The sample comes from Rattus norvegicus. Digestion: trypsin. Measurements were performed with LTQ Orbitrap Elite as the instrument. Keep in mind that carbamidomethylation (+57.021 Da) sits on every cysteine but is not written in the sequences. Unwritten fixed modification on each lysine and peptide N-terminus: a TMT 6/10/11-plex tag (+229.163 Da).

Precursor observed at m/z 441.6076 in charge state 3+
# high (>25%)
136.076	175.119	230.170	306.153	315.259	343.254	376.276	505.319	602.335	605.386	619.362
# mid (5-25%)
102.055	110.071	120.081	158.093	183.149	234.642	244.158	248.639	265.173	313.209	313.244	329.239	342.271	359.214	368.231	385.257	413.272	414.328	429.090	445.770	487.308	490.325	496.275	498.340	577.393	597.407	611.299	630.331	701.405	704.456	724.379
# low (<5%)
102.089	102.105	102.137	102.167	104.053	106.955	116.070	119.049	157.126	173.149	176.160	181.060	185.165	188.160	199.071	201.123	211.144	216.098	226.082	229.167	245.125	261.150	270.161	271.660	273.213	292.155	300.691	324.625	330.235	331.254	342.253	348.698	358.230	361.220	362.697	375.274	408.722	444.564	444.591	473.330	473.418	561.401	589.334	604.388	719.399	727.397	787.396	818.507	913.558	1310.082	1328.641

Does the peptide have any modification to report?
No modification to report.

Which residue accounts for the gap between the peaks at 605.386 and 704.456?
It works out to 99.070, which fits valine (V) (residue mass 99.068).

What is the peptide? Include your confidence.
#1 IVYVNEK, probability 90%

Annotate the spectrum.
  376.276 y1
  505.319 y2
  619.362 y3
  343.254 b1
  605.386 b3
  704.456 b4
  487.308 y2-H2O
  244.158 y2-H2O^2
  602.335 y3-NH3
  701.405 y4-NH3
  315.259 a1
  414.328 a2
  577.393 a3
  102.055 immonium E
  136.076 immonium Y
  230.170 tag ion

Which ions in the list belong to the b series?
b1, b3 and b4.